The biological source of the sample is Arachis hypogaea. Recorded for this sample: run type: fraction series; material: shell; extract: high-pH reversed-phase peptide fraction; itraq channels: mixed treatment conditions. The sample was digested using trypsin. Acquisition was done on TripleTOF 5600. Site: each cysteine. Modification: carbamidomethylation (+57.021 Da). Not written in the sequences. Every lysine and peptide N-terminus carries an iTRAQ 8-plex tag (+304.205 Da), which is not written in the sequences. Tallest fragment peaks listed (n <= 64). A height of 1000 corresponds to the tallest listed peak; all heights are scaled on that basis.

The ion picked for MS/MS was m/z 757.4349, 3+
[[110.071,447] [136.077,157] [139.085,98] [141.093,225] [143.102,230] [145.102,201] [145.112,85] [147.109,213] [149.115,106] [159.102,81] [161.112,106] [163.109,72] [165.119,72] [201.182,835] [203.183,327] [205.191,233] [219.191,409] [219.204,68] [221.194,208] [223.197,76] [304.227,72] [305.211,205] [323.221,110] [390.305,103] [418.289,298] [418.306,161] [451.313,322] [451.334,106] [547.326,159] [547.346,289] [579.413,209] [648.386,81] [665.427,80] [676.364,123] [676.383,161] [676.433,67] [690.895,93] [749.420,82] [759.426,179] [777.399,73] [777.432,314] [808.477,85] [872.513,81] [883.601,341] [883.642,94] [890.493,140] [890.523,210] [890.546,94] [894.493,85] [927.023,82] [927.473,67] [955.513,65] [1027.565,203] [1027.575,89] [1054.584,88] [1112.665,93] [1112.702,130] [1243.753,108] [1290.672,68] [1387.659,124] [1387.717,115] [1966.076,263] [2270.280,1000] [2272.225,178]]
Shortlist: {"IEETLHMGGN[Deamidated]KK": 0.70}
Precursor neutral mass: 2269.283 Da
Annotated peaks:
y1 +K	451.313
y2 +K	883.601
y5 +GGN[Deamidated]	1112.702
y6 +M	1243.753
y7++ +H	690.895
y11++	927.023
b1 +I	418.289
b2 +E	547.346
b3 +E	676.383
b4 +T	777.432
b5 +L	890.523
b6 +H	1027.575
b10	1387.659
b4-H2O	759.426
b5-H2O	872.513
a1	390.305
a3	648.386
Imm-H	110.071
intact tag	305.211